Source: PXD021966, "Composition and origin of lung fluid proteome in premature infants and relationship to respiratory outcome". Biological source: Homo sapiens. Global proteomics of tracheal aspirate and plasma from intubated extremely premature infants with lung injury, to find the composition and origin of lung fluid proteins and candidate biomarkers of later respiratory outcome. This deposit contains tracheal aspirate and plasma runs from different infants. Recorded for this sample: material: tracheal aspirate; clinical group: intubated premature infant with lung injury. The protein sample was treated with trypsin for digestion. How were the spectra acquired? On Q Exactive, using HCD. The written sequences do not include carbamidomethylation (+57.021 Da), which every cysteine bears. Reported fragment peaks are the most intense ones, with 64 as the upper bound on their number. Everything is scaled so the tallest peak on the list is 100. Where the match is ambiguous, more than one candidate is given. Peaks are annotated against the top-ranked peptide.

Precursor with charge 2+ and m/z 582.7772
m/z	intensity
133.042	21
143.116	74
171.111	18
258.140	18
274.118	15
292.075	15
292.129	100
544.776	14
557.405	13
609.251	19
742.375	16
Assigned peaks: Imm-C(cam) at 133.04 | a2 at 143.12 | b2 at 171.11 | b3 at 258.14 | y2-H2O at 274.12 | internal-MC at 292.08 | y2 at 292.13 | y4 at 609.25 | b7 at 742.38
Leading candidate: GISLANWMCL (99%)
Mods: only the fixed ones
Formula: C51H81N13O14S2
Monoisotopic mass: 1163.5467 Da
Error: -5.9 ppm
Explained intensity: 92%
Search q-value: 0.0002
Protein: Lysozyme C (LYZ, P61626)
Position in protein: 40-49
Observed mass: 1163.540 Da